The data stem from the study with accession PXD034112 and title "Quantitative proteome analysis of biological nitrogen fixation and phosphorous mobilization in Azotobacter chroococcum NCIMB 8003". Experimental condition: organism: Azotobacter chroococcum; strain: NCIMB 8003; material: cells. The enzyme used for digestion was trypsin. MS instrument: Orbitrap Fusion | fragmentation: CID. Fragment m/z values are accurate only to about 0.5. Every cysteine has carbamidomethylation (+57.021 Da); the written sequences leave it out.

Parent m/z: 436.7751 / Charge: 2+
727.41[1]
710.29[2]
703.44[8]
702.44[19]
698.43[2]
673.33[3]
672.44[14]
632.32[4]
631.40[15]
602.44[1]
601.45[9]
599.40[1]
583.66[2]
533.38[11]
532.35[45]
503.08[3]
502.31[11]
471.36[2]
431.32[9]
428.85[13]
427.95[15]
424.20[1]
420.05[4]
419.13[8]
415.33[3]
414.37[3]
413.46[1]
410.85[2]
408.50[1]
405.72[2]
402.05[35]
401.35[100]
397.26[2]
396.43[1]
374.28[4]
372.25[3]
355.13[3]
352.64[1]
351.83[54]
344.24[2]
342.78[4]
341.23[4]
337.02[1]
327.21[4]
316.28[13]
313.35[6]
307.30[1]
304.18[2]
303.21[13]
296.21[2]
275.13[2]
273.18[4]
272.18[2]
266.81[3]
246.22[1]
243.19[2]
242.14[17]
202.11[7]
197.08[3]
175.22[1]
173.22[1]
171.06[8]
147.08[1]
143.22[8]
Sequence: GIAVTKGAR
ID confidence: near certain
Modifications: none
Molecular formula: C37H69N13O11
Cleavages seen: 5 of 8
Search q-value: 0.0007
Fragment assignments:
y3 +GAR	303.21
y4 +K	431.32
y5 +T	532.35
y5^2	266.81
y6 +V	631.40
y6^2	316.28
y7 +A	702.44
y7^2	351.83
b2 +GI	171.06
b3 +A	242.14
b4 +V	341.23
a2	143.22
precursor-18^2	427.95
y5 13C	533.38
y6 13C	632.32
y7 13C	703.44